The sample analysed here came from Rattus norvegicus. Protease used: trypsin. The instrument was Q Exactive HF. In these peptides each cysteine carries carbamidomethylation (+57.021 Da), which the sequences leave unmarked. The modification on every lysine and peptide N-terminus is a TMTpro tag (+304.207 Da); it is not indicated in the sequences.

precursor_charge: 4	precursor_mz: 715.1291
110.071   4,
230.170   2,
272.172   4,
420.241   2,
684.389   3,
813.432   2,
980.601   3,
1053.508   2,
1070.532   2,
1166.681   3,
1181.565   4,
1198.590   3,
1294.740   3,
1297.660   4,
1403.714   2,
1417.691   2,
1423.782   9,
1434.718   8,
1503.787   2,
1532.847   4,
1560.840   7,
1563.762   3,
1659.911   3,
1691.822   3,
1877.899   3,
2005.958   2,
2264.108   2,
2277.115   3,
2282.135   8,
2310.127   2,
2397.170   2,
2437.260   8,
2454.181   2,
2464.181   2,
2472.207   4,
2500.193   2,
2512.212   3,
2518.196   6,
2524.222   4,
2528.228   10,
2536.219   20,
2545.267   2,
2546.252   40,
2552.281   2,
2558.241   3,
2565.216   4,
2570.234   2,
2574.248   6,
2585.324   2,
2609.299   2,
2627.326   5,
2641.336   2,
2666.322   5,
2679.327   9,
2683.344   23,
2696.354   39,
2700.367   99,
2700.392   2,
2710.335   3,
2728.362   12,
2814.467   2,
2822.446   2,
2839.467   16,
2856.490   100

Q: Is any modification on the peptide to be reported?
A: None to report.

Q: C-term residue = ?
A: R, arginine.

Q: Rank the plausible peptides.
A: DKQWQEHVQQEEQQRPR
Probability: 99%
Other possibilities: none in contention

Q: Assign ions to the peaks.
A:
110.07	immonium H
272.17	y2
420.24	b1
684.39	y5
813.43	y6
980.60	b3
1053.51	y8-NH3
1070.53	y8
1166.68	b4
1181.57	y9-NH3
1198.59	y9
1294.74	b5
1297.66	y10
1417.69	y11-NH3
1423.78	b6
1434.72	y11
1532.85	a7
1560.84	b7
1563.76	y12
1659.91	b8
1691.82	y13
1877.90	y14
2005.96	y15

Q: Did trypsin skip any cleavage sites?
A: The enzyme failed to cut after K2, giving a count of 1.

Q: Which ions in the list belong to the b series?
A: b1, b3, b4, b5, b6, b7 and b8.

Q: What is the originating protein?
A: Intersectin-1 (Itsn1, Q9WVE9), residues 656 to 672.

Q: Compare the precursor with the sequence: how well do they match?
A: Calculated m/z: 715.1292; error: -0.1 ppm.